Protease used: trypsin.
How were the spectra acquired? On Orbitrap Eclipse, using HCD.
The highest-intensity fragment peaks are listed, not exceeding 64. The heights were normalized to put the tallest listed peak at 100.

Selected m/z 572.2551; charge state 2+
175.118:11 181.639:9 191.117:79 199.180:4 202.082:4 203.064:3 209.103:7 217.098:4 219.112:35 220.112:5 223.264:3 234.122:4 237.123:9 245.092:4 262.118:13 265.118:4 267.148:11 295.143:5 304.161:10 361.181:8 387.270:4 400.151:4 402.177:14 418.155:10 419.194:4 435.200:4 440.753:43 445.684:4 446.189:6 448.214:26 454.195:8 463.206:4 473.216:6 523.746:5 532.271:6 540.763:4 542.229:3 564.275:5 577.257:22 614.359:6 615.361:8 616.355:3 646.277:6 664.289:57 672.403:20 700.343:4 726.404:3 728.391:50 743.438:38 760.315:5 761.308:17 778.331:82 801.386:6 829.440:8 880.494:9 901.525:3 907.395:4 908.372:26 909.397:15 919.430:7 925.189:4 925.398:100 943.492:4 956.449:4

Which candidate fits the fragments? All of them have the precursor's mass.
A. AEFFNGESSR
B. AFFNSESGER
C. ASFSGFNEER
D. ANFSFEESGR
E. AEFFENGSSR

Answer: B
b and y ions matched: 1 for A, 10 for B, 2 for C, 3 for D and 1 for E.

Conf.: high
Peak annotations: 175.118 y1 | 191.117 a2 | 202.082 int. NS | 219.112 b2 | 234.122 int. FN-28 | 262.118 int. FN | 267.148 int. FF-28 | 295.143 int. FF | 304.161 y2 | 361.181 y3 | 418.155 int. NSES | 448.214 y4 | 454.195 y8-18(2+) | 463.206 y8(2+) | 577.257 y5 | 646.277 y6-18 | 664.289 y6 | 760.315 y7-18 | 761.308 y7-17 | 778.331 y7 | 907.395 y8-18 | 908.372 y8-17 | 925.398 y8